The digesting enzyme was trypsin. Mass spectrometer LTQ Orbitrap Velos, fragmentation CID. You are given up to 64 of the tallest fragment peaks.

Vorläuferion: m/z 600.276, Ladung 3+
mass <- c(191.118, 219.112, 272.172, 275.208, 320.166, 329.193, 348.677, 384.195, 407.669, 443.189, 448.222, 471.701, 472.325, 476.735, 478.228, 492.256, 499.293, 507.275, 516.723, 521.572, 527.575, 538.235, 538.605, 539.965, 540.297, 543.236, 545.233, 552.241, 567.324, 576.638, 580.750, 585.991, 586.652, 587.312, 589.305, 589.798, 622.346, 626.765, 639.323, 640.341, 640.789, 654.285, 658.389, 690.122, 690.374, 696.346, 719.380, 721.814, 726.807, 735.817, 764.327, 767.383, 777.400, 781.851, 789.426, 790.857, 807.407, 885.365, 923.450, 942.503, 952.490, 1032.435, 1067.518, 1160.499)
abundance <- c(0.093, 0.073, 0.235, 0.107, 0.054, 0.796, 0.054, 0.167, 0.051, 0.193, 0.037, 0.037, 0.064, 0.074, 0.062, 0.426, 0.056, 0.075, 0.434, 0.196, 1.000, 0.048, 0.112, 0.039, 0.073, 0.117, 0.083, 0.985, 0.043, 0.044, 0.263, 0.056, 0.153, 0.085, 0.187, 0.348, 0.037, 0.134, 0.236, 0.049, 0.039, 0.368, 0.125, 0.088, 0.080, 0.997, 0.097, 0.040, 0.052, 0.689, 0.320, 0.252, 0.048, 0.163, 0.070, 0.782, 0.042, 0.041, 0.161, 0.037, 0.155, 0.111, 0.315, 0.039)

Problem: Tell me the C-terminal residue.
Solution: Arginine [R].

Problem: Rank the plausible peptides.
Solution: AFPGSNDGTGGAAGFYGPR
Conf.: 99%
Other contenders: -

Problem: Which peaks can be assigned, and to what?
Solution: 191.12 (a2+) | 219.11 (b2+) | 272.17 (y2+) | 320.17 (y5++) | 329.19 (y3+) | 348.68 (y6++) | 384.20 (y7++) | 448.22 (y9++) | 476.74 (y10++) | 492.26 (y4+) | 527.58 (y17+++) | 639.32 (y5+) | 696.35 (y6+) | 767.38 (y7+) | 781.85 (y17-H2O++) | 790.86 (y17++) | 1032.44 (b12+) | 1160.50 (b14+)